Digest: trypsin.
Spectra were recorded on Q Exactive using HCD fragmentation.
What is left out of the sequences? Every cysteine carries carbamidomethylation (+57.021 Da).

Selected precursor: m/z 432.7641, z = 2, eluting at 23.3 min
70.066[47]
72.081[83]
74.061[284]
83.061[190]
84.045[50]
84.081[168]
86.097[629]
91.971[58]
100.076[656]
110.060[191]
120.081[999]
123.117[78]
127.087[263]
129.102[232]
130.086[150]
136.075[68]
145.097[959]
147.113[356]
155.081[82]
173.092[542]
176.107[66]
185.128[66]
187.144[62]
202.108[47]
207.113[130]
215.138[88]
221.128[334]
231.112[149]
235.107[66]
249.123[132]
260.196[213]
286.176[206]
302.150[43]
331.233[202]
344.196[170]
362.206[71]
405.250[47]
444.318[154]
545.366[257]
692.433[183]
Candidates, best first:
1. ATFTLALK: almost certain
Formula: C41H69N9O11
Error: +2.3 ppm
Matched intensity: 77%
Bonds covered: 6 of 7
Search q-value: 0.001
Annotation: 74.061 imm(T), 84.081 imm(K-17), 86.097 imm(L/I), 120.081 imm(F), 129.102 y(1)-18, 130.086 y(1)-17, 145.097 a(2), 147.113 y(1), 155.081 b(2)-18, 173.092 b(2), 185.128 internal LA, 187.144 internal TL-28, 215.138 internal TL, 221.128 internal TF-28, 231.112 internal TF-18, 249.123 internal TF, 260.196 y(2), 286.176 internal TLA, 302.150 b(3)-18, 331.233 y(3), 344.196 internal FTL-18, 362.206 internal FTL, 444.318 y(4), 545.366 y(5), 692.433 y(6)